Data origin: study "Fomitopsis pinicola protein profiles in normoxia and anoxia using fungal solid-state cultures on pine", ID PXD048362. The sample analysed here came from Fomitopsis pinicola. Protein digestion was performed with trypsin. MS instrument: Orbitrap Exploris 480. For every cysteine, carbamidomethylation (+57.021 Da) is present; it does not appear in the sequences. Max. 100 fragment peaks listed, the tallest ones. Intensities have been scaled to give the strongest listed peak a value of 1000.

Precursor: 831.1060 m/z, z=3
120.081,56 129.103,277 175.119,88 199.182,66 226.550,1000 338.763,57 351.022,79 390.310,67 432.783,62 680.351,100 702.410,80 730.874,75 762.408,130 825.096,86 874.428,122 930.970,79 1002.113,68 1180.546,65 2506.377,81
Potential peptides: {"LIKEFLESATGPDNTLTKGDVSR": "90%"}
Modifications: none; Theoretical neutral mass: 2490.2966 Da; Precursor mass error: -0.2 ppm; Observed mass: 2490.296 Da; Stretches of unproven order: L1-F5, E7-A9, G11-L16, T17-S22
What each peak is:
762.408: y7
874.428: y17 2+
680.351: y13 2+
175.119: y1
825.096: precursor-H2O 3+
930.970: y18 2+
730.874: y14 2+
199.182: a2
120.081: F immonium